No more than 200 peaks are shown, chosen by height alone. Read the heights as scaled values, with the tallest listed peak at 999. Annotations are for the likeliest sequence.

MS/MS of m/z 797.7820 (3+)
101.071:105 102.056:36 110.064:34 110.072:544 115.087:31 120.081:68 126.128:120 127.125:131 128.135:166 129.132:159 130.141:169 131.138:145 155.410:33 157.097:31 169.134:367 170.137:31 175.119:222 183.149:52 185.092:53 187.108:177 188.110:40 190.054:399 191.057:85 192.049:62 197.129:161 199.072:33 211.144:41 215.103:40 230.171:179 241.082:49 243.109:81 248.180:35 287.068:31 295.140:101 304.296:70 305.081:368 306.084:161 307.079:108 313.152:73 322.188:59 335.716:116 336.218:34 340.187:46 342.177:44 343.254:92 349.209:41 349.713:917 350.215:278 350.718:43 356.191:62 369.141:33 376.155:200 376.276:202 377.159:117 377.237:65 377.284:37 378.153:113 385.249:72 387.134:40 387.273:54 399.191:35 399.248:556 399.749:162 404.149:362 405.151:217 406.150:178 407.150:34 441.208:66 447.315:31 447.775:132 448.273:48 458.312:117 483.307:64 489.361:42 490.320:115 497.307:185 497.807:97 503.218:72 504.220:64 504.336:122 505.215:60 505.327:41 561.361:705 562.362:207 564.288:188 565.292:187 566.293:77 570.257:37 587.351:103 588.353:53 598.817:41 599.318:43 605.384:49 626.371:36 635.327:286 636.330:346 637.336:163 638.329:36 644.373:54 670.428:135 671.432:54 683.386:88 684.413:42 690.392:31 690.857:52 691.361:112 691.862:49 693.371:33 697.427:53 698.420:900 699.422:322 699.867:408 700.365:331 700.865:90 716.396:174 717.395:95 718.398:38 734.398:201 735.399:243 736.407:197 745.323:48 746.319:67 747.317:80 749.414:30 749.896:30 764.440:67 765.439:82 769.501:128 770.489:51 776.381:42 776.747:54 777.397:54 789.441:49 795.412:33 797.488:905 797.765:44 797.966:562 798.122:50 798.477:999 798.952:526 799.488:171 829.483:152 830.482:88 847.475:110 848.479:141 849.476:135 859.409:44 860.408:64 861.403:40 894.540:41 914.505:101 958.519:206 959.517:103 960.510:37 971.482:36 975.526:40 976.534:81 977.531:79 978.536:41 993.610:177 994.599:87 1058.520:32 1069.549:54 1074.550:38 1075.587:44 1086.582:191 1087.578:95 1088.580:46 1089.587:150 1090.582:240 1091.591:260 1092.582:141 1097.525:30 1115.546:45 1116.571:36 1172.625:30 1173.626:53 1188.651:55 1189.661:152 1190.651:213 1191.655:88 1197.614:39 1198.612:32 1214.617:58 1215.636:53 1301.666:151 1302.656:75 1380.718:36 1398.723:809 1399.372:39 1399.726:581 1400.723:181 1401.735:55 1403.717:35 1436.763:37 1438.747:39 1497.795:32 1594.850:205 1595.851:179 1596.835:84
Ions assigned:
m/z 175.119: y1 +R
m/z 387.273: y3 +LV
m/z 458.312: y4 +A
m/z 587.351: y5 +E
m/z 716.396: y6 +E
m/z 829.483: y7 +I
m/z 958.519: y8 +E
m/z 1086.582: y9 +Q
m/z 1301.666: y11 +SQ
m/z 1398.723: y12 +P
m/z 699.867: y12(2+)
m/z 1497.795: y13 +V
m/z 1594.850: y14 +P
m/z 377.237: b1 +[TMT6plex]-F
m/z 490.320: b2 +I
m/z 561.361: b3 +A
m/z 698.420: b4 +H
m/z 349.713: b4(2+)
m/z 399.248: b5(2+) +V
m/z 894.540: b6 +P
m/z 447.775: b6(2+)
m/z 993.610: b7 +V
m/z 497.307: b7(2+)
m/z 1069.549: y9-NH3
m/z 1197.614: y10-NH3
m/z 598.817: y10-H2O(2+)
m/z 599.318: y10-NH3(2+)
m/z 1380.718: y12-H2O
m/z 690.857: y12-H2O(2+)
m/z 691.361: y12-NH3(2+)
m/z 644.373: b10-H2O(2+)
m/z 670.428: a4
m/z 157.097: int PS-CO
m/z 169.134: int VP-CO
m/z 185.092: int PS
m/z 197.129: int VP
m/z 295.140: int PSQ-H2O
m/z 313.152: int PSQ
m/z 322.188: int IAH
m/z 441.208: int PSQQ
m/z 570.257: int PSQQE
m/z 637.336: int PVPSQQ
m/z 101.071: immonium Q
m/z 102.056: immonium E
m/z 110.072: immonium H
m/z 120.081: immonium F
m/z 230.171: intact tag
m/z 126.128: reporter ion
m/z 127.125: reporter ion
m/z 128.135: reporter ion
m/z 129.132: reporter ion
m/z 130.141: reporter ion
m/z 131.138: reporter ion
m/z 170.137: int VP-CO M+1
m/z 350.215: b4(2+) M+1
m/z 350.718: b4(2+) M+2
m/z 399.749: b5(2+) M+1
m/z 448.273: b6(2+) M+1
m/z 497.807: b7(2+) M+1
m/z 562.362: b3 M+1
m/z 588.353: y5 M+1
m/z 671.432: a4 M+1
m/z 691.862: y12-NH3(2+) M+1
m/z 699.422: b4 M+1
m/z 700.365: y12(2+) M+1
m/z 700.865: y12(2+) M+2
m/z 717.395: y6 M+1
m/z 718.398: y6 M+2
m/z 830.482: y7 M+1
m/z 959.517: y8 M+1
m/z 1087.578: y9 M+1
m/z 1088.580: y9 M+2
m/z 1198.612: y10-NH3 M+1
m/z 1399.726: y12 M+1
m/z 1400.723: y12 M+2
m/z 1401.735: y12 M+3
m/z 1595.851: y14 M+1
ID: [TMT6plex]-FIAHVPVPSQQEIEEALVR (very high, 99%)
Modifications: a TMT 6/10/11-plex tag on the N-terminus | Error: +3.4 ppm | Bonds covered: 16 of 18 | Protein match: Pre-mRNA-splicing factor ISY1 homolog (Isy1, Q6AYB3) | Residues: 238-256

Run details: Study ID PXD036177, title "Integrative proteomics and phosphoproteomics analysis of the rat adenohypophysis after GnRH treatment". Taxon: Rattus norvegicus. Conditions of this sample: material: adenohypophysis; multiplexed conditions: negative control and GnRH (gonadorelin) treated. Protein cleavage by trypsin. Acquisition: HCD on Q Exactive HF.